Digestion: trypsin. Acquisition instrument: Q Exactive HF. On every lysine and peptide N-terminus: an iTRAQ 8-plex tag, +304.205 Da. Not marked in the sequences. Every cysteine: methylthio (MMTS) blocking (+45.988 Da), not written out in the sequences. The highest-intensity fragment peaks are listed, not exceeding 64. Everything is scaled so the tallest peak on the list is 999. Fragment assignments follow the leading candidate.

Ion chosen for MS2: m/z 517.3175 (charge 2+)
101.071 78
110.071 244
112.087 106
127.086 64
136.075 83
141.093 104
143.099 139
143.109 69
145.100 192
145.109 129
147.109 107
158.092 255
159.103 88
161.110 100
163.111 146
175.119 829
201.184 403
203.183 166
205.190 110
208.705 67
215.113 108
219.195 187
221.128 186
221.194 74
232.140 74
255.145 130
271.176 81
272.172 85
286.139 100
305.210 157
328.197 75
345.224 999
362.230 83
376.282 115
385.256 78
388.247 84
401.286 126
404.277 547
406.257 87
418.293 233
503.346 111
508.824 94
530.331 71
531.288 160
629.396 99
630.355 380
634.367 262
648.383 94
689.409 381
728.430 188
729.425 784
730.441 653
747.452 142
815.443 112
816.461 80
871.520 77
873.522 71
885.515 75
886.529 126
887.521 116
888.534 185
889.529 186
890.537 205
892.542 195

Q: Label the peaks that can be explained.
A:
- 175.119: y1
- 232.140: y2
- 345.224: y3
- 531.288: y5
- 630.355: y6
- 404.277: b1
- 503.346: b2
- 689.409: b4
- 158.092: y1-NH3
- 215.113: y2-NH3
- 328.197: y3-NH3
- 376.282: a1
- 286.139: VAD internal
- 112.087: imm R-NH3
- 305.210: cleaved tag

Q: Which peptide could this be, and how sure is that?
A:
1. VVADLGR (confidence 95%)

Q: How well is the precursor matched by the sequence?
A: The m/z should be 517.3190 in theory, so the error is -2.9 ppm.

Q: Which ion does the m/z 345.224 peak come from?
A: The annotation at m/z 345.224 is y3, which stands for the last 3 residues (LGR), charge 1+.

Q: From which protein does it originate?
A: Pyridoxal phosphate homeostasis protein (CFC21_005841, A0A9R1DAG7), residues 120 to 126; it is shared, with other genes numbering 2.

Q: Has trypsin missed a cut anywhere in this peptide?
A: No.